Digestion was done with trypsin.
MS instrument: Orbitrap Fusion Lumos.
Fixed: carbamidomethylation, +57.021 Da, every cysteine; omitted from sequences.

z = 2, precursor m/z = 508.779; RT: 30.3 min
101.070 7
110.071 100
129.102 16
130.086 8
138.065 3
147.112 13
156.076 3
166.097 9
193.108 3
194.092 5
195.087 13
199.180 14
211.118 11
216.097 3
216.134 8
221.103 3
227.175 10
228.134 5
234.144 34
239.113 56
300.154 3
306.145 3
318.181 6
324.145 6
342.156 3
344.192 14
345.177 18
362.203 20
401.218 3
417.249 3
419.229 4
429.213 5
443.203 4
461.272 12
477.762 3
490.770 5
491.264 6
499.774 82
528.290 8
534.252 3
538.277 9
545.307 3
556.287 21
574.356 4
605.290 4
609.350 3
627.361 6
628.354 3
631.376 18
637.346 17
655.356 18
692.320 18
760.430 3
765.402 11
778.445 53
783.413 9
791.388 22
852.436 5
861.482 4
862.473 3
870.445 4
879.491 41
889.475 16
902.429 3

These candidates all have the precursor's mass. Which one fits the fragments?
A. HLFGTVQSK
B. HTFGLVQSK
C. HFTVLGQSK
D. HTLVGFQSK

The answer is B, HTFGLVQSK.

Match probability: 99%
Peak assignments: y1 +K 147.11 | y2 +S 234.14 | y3 +Q 362.20 | y4 +V 461.27 | y5 +L 574.36 | y6 +G 631.38 | y7 +F 778.45 | y8 +T 879.49 | b2 +HT 239.11 | b4 +FG 443.20 | b5 +L 556.29 | b6 +V 655.36 | b7 +Q 783.41 | b8 +S 870.45 | y1-H2O 129.10 | y1-NH3 130.09 | y2-H2O 216.13 | y3-H2O 344.19 | y3-NH3 345.18 | y7-H2O 760.43 | y8-H2O 861.48 | y8-NH3 862.47 | b2-H2O 221.10 | b5-H2O 538.28 | b6-H2O 637.35 | b7-H2O 765.40 | b8-H2O 852.44 | a2 211.12 | a5 528.29 | a6 627.36 | precursor-H2O 2+ 499.77 | internal QS 216.10 | internal VQ 228.13 | internal TFG 306.15 | internal FGL 318.18 | internal FGLV 417.25 | internal TFGL 419.23 | imm(Q) 101.07 | imm(H) 110.07